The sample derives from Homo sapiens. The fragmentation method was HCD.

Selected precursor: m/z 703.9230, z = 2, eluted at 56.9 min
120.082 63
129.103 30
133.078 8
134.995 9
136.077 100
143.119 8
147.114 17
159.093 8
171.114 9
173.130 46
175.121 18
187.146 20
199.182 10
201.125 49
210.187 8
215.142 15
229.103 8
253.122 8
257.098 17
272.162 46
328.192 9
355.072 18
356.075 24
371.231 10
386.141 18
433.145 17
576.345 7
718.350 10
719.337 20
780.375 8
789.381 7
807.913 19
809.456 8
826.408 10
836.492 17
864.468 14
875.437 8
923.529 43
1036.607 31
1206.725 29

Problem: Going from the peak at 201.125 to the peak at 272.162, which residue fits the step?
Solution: The residue matching the gap of 71.037 is alanine (A), residue mass 71.037.

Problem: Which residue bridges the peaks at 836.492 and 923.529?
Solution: Spacing 87.037 -> serine (S), residue mass 87.032.

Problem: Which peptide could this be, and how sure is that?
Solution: {"TVAVLSFILSSAAK": "99%"}

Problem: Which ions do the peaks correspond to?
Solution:
| m/z | ion |
|---|---|
| 147.114 | y1 |
| 576.345 | y6 |
| 836.492 | y8 |
| 923.529 | y9 |
| 1036.607 | y10 |
| 1206.725 | y12 |
| 201.125 | b2 |
| 272.162 | b3 |
| 371.231 | b4 |
| 129.103 | y1-H2O |
| 173.130 | a2 |
| 143.119 | int VA-CO |
| 171.114 | int VA |
| 120.082 | immonium F |

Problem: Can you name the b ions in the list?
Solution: b2, b3 and b4.